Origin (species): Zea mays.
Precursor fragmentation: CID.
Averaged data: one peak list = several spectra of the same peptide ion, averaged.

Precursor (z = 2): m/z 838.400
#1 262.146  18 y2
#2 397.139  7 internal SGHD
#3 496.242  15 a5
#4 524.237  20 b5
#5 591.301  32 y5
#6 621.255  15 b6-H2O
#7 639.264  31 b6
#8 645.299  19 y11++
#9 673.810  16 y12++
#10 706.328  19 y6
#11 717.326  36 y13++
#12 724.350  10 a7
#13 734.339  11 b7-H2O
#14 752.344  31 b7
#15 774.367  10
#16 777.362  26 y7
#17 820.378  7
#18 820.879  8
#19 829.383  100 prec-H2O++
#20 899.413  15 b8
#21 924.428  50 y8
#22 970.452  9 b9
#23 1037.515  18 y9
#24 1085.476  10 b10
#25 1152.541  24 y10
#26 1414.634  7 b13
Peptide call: ELSGHDIFADTLDSR (0.99)
Modified residues: none
Theoretical neutral mass: 1674.7849 Da
Matched intensity: 96%
Backbone bonds with an ion: 10 of 14